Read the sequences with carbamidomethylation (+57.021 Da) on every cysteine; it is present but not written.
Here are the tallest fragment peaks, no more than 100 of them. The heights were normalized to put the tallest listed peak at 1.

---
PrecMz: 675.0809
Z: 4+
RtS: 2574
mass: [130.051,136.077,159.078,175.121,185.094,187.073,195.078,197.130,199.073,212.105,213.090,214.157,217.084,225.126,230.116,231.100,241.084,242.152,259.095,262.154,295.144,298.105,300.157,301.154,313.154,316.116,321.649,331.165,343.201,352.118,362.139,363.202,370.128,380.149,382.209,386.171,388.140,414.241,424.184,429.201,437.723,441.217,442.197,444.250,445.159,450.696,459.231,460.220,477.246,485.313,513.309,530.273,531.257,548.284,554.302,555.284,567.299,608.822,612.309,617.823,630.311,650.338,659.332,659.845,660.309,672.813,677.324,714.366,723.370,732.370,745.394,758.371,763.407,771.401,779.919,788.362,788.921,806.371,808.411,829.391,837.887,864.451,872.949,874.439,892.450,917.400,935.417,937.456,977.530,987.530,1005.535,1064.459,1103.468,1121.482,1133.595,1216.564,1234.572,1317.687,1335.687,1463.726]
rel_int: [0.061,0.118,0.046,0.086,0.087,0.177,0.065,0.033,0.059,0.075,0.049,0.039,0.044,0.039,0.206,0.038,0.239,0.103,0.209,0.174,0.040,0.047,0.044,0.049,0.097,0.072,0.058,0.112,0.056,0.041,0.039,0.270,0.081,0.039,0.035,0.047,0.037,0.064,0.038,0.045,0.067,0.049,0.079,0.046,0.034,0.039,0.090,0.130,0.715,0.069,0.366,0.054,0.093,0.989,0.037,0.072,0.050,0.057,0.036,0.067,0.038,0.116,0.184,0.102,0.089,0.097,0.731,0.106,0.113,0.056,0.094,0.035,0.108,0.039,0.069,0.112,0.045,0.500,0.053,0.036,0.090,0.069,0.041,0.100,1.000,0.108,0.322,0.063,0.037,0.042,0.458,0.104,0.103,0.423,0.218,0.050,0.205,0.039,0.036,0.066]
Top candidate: KGDLVYSEIQTTQLGEEEEANTSR
Assignment confidence: secure, 99%
Could also be: none found
Mods: none; Precursor mass error: +6.2 ppm; Backbone bonds with an ion: 20 of 23; Source protein: Fc receptor-like protein 4 (FCRL4, Q96PJ5); Location: 458-481; Protein's organism: Homo sapiens; Precursor neutral mass: 2696.294 Da
Ion assignments: y1 at 175.121; y2 at 262.154; y3 at 363.202; y4 at 477.246; y5 at 548.284; y6 at 677.324; y7 at 806.371; y8 at 935.417; y9 at 1064.459; y10 at 1121.482; y11 at 1234.572; b3 at 301.154; b4 at 414.241; b5 at 513.309; b7 at 763.407; b7 2+ at 382.209; b8 at 892.450; b9 at 1005.535; b10 at 1133.595; b10 2+ at 567.299; b11 2+ at 617.823; b12 at 1335.687; b14 2+ at 788.921; y4-H2O at 459.231; y4-NH3 at 460.220; y5-H2O at 530.273; y5-NH3 at 531.257; y7-H2O at 788.362; y8-H2O at 917.400; y10-H2O at 1103.468; y11-H2O at 1216.564; y12-H2O 2+ at 672.813; y15-H2O 2+ at 837.887; b7-H2O at 745.394; b8-H2O at 874.439; b8-H2O 2+ at 437.723; b9-H2O at 987.530; b11-H2O 2+ at 608.822; b12-H2O at 1317.687; b13-H2O 2+ at 723.370; b14-H2O 2+ at 779.919; b16-H2O 2+ at 872.949; a5 at 485.313; a8 at 864.451; internal GE-CO at 159.078; internal GE at 187.073; internal SE-H2O at 199.073; internal QT-H2O at 212.105; internal IQ-CO at 214.157; internal SE at 217.084; internal QT at 230.116; internal EE-CO at 231.100; internal EE-H2O at 241.084; internal IQ at 242.152; internal EE at 259.095; internal GEE-H2O at 298.105; internal LGE at 300.157; internal QTT-H2O at 313.154; internal GEE at 316.116; internal QTT at 331.165; internal IQT at 343.201; internal YSE-H2O at 362.139; internal EEE-H2O at 370.128; internal YSE at 380.149; internal EEE at 388.140; internal LGEE at 429.201; internal IQTT at 444.250; internal GEEE at 445.159; imm Y at 136.077

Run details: Sample organism: Homo sapiens. Peptides were produced with trypsin as the protease. Peptides were fragmented with HCD.